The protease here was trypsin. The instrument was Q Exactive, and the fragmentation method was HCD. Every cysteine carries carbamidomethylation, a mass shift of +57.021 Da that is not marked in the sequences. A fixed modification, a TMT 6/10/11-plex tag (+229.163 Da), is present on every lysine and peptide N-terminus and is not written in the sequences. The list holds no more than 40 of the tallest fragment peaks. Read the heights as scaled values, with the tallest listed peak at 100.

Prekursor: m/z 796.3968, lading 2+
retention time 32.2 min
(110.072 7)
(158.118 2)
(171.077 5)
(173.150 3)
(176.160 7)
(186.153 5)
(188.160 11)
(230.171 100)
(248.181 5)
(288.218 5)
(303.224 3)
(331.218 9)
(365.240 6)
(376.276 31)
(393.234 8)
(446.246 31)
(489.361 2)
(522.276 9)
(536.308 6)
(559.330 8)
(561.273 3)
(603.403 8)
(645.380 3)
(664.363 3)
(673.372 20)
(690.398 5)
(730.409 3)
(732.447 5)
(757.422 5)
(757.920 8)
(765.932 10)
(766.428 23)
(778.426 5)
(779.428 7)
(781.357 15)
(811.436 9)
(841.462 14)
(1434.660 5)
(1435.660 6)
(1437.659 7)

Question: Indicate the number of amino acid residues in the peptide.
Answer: 9 amino acid residues.

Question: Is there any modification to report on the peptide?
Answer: No, there is none to report.

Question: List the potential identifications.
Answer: YEGSDFQCK
Reliability: 0.99

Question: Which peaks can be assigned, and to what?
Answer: 230.171 = intact tag, 365.240 = a1, 376.276 = y1, 393.234 = b1, 522.276 = b2, 536.308 = y2, 664.363 = y3, 781.357 = b5, 811.436 = y4

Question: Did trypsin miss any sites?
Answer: No, none.

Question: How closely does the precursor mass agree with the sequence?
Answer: Theoretical m/z = 796.3950, thus error = +2.3 ppm.

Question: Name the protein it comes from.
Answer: Bone morphogenetic protein receptor type-1A (Bmpr1a, P36895), residues 103 to 111.

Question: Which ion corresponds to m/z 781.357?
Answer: The identity of the m/z 781.357 peak is b5: the first 5 residues (YEGSD), charge 1+.